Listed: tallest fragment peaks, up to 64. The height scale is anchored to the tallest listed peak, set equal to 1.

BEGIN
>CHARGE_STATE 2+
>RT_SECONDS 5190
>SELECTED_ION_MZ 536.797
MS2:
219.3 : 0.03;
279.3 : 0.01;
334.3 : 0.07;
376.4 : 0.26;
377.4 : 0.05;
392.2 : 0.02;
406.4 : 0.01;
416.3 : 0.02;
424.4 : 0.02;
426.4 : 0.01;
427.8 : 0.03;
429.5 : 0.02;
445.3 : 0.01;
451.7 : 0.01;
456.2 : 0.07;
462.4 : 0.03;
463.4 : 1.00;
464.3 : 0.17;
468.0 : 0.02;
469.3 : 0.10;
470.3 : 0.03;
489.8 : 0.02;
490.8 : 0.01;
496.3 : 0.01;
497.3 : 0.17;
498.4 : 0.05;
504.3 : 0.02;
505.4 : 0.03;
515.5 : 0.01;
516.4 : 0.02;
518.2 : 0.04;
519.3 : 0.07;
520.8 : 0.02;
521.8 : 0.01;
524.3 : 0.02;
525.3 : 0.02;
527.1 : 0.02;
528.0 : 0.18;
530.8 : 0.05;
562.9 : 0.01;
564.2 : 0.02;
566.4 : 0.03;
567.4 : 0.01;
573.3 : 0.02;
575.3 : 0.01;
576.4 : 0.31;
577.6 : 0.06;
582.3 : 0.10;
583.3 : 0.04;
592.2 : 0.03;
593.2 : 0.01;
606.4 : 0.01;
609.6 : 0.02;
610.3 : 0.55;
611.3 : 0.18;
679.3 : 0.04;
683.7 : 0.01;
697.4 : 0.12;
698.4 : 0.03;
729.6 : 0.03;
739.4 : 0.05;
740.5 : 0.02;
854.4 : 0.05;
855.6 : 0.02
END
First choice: FADYISK[TMT6plex]
Confidence: very strong, 98%
Intensity explained: 80%
Bond coverage: 5 of 6
Taxon: Mus musculus
Observed mass: 1071.579 Da
Assignments: y1 at 376.4; y2 at 463.4; y3 at 576.4; y4 at 739.4; y5 at 854.4; y5++ at 427.8; b2 at 219.3; b3 at 334.3; b4 at 497.3; b5 at 610.3; b6 at 697.4; b5-H2O at 592.2; b6-H2O at 679.3; a4 at 469.3; a5 at 582.3; prec-H2O++ at 528.0; y1 isotope at 377.4; y2 isotope at 464.3; b4 isotope at 498.4; y3 isotope at 577.6; b5-H2O isotope at 593.2; b5 isotope at 611.3; b6 isotope at 698.4; y4 isotope at 740.5; y5 isotope at 855.6

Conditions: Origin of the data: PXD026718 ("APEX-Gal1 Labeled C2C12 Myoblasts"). The sample was sourced from Mus musculus. Digestion of the proteins employed trypsin. Spectra were recorded on Orbitrap Fusion using CID fragmentation. The fragment scans are low resolution (about ±0.5 m/z).